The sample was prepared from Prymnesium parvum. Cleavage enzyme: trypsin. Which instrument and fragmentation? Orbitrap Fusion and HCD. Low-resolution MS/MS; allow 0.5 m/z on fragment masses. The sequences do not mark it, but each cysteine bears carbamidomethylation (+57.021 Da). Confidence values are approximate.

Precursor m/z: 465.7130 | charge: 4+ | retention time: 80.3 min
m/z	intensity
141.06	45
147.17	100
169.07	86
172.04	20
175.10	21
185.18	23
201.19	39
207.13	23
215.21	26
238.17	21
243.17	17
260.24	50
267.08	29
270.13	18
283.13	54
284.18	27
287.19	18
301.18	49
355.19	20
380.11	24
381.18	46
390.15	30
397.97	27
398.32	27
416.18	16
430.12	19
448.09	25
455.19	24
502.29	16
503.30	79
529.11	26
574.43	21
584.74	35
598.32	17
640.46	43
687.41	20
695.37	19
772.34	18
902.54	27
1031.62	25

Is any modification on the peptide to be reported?
No, none to report.

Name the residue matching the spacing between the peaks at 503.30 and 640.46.
The residue matching the gap of 137.16 is histidine (H), residue mass 137.06.

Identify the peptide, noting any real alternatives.
#1 EGNDLYHEMMHSGVIK | 0.99

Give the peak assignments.
147.17 = y1 | 169.07 = b2-H2O | 243.17 = y2-NH3 or y5-H2O^2 | 260.24 = y2 | 283.13 = b3-H2O | 301.18 = b3 | 390.15 = y10^3 | 398.32 = y4-H2O | 416.18 = b4 | 503.30 = y5 | 584.74 = y10^2 | 640.46 = y6 | 902.54 = y8 | 1031.62 = y9